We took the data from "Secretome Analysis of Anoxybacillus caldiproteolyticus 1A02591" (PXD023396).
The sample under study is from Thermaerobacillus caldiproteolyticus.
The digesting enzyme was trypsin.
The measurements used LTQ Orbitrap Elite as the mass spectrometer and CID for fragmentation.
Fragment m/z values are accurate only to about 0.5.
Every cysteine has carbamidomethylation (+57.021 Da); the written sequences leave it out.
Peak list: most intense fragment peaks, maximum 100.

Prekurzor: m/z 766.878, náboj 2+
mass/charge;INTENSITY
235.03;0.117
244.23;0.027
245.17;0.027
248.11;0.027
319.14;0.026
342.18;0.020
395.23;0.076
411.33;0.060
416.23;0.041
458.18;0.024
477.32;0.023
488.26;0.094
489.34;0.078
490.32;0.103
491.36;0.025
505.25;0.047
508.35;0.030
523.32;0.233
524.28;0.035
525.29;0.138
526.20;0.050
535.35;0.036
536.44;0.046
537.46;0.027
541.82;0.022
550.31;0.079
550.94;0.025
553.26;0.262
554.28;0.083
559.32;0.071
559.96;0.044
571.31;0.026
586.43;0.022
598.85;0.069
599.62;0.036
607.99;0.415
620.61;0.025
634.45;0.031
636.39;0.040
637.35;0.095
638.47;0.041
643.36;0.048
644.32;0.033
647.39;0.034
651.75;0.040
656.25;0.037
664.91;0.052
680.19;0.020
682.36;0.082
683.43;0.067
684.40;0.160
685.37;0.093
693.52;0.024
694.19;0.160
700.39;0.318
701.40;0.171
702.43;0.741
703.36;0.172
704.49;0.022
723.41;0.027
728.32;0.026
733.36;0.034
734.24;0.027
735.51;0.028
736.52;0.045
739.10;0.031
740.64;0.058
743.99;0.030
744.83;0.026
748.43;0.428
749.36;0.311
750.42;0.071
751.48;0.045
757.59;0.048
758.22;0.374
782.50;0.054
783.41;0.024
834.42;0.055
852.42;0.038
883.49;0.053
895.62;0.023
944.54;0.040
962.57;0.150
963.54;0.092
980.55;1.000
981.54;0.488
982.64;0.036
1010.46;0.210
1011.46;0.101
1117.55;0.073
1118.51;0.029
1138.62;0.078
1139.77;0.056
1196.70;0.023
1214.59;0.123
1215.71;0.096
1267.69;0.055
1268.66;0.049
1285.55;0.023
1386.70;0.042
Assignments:
m/z 248.11: y2
m/z 395.23: y3
m/z 523.32: y4
m/z 782.50: y7
m/z 883.49: y8
m/z 980.55: y9
m/z 1117.55: y10
m/z 559.32: y10^2+
m/z 1214.59: y11
m/z 607.99: y11^2+
m/z 319.14: b3
m/z 416.23: b4
m/z 553.26: b5
m/z 1010.46: b10
m/z 1138.62: b11
m/z 1285.55: b12
m/z 1386.70: b13
m/z 962.57: y9-H2O
m/z 1196.70: y11-H2O
m/z 733.36: b7-H2O
m/z 1267.69: b12-H2O
m/z 525.29: a5
m/z 723.41: a7
m/z 758.22: precursor-H2O^2+
m/z 524.28: y4 13C
m/z 554.28: b5 13C
m/z 783.41: y7 13C
m/z 963.54: y9-H2O 13C
m/z 981.54: y9 13C
m/z 1011.46: b10 13C
m/z 1118.51: y10 13C
m/z 1139.77: b11 13C
m/z 1215.71: y11 13C
First choice: GFNPHPTGSDKFTK 99%
Mods: none; Elemental formula: C69H101N19O21; Matched intensity: 48%; Backbone bonds with an ion: 9 of 13; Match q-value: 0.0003; Protein: Peptide/nickel transport system substrate-binding protein (HNR31_003347, A0A7V9Z9G4); Residues: 515-528; Stretches of unproven order: G1-N3, G8-D10